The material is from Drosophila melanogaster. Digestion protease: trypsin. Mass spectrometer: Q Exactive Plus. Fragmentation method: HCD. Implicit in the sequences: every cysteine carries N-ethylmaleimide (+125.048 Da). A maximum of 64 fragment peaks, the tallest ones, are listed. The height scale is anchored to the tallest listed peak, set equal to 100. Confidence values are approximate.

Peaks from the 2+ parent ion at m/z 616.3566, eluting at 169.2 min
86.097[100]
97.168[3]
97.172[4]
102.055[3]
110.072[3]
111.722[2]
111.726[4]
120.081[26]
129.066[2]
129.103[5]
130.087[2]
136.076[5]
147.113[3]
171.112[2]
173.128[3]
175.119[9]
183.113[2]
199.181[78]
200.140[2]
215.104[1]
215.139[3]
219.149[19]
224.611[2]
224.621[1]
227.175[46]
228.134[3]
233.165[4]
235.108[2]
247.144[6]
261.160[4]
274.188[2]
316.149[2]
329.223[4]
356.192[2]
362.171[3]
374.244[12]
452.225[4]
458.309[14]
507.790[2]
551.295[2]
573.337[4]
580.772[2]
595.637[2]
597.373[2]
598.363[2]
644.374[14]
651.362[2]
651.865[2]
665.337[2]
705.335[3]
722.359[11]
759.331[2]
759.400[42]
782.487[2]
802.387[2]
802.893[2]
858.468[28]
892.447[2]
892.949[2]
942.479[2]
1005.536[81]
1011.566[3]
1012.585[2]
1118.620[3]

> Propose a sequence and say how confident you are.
{"IIFVDADAIVR": 0.99}

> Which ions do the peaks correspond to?
- 175.119: y1 +R
- 274.188: y2 +V
- 458.309: y4 +AI
- 573.337: y5 +D
- 644.374: y6 +A
- 759.400: y7 +D
- 858.468: y8 +V
- 1005.536: y9 +F
- 1118.620: y10 +I
- 227.175: b2 +II
- 374.244: b3 +F
- 551.295: y10-NH3 2+
- 199.181: a2
- 215.104: int. VD
- 219.149: int. FV-CO
- 233.165: int. IF-CO
- 247.144: int. FV
- 261.160: int. IF
- 362.171: int. FVD
- 86.097: Imm-L/I
- 120.081: Imm-F

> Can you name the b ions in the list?
b2 and b3.

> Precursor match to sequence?
A theoretical m/z of 616.3559 puts the error at +1.2 ppm.

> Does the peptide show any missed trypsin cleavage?
No.

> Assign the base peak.
The ion at m/z 86.097 is Imm-L/I, corresponding to the immonium ion of leucine or isoleucine.